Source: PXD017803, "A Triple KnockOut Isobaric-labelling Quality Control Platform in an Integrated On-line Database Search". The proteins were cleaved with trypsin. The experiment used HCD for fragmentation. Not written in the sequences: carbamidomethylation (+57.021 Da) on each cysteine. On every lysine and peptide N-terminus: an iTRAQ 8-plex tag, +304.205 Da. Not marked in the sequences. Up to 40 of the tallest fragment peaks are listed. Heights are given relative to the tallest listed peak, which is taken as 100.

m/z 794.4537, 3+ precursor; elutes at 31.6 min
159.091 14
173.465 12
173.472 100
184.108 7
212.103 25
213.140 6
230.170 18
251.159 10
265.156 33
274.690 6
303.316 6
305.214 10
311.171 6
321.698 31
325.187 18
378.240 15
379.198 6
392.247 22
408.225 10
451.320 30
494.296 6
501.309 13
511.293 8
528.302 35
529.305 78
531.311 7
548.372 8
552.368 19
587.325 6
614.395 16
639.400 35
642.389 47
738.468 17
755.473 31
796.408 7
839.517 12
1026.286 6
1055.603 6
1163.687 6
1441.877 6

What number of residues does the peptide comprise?
15 amino acid residues.

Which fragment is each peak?
W immonium 159.09, internal PN-CO 184.11, internal PN 212.10, b(2)^2+ 265.16, cleaved tag 305.21, b(3)^2+ 321.70, internal PNL 325.19, b(4)^2+ 378.24, b(1) 392.25, y(1) 451.32, a(2) 501.31, b(2)-H2O 511.29, b(6)^2+ 528.30, b(2) 529.31, y(2) 552.37, a(3) 614.40, y(3) 639.40, b(3) 642.39, y(4) 738.47, b(4) 755.47, y(5) 839.52, b(6) 1055.60, y(8) 1163.69

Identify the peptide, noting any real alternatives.
SHLLWNYPNLTVSTK
How sure: confident, 99%

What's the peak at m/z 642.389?
That peak, m/z 642.389, is b(3): the first 3 residues (SHL), charge 1+.